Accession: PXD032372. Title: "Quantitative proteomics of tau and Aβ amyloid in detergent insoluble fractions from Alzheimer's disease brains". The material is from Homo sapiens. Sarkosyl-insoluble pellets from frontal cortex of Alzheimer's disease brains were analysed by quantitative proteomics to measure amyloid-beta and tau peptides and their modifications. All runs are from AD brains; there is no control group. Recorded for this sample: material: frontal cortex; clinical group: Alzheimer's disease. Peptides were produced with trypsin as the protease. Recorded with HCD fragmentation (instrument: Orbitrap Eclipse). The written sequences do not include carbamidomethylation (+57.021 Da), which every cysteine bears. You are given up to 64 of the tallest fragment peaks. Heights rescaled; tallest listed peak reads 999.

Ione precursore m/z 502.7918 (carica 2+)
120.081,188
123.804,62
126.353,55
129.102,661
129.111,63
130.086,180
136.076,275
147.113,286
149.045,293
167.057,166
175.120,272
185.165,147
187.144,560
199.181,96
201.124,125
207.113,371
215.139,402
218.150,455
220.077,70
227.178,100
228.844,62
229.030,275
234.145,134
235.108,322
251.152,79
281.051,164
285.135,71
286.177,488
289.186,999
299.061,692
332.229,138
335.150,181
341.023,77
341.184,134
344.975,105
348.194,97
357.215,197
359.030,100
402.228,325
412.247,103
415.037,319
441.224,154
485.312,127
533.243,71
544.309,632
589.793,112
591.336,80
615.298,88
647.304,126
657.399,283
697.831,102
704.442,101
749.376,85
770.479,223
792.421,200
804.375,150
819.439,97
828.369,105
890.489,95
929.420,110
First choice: AYLLPDKGK
Confidence: near certain, 99%
PTMs: none
Monoisotopic mass: 1003.5702 Da
Precursor mass error: -1.2 ppm
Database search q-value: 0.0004
Protein match: Synaptotagmin-like protein 2 (SYTL2, Q9HCH5)
Ion assignments: y1 at 147.113; y3 at 332.229; y5 at 544.309; y6 at 657.399; y7 at 770.479; b2 at 235.108; b3 at 348.194; y1-H2O at 129.102; y1-NH3 at 130.086; a2 at 207.113; PDK internal at 341.184; imm(Y) at 136.076